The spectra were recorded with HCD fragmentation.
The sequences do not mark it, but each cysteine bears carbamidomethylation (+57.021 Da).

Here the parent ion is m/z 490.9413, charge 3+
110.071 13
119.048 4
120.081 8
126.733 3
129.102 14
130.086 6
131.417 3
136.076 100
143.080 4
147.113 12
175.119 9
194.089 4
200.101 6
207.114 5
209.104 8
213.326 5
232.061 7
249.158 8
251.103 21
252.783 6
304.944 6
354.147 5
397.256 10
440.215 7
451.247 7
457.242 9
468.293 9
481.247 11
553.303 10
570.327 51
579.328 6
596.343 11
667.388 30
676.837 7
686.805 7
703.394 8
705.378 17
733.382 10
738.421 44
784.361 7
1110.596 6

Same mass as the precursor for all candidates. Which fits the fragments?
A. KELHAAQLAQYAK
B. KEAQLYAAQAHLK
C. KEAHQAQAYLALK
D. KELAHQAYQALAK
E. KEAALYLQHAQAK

B, namely KEAQLYAAQAHLK.

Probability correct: 0.99
Interpreted peaks: imm. H at 110.07; y1-H2O at 129.10; y1-NH3 at 130.09; imm. Y at 136.08; int AA at 143.08; y1 at 147.11; int AQ at 200.10; int AH at 209.10; y3 at 397.26; b4-NH3 at 440.22; y8++ at 451.25; b4 at 457.24; y4 at 468.29; b5-NH3 at 553.30; b5 at 570.33; y5-NH3 at 579.33; y5 at 596.34; y6 at 667.39; b6 at 733.38; y7 at 738.42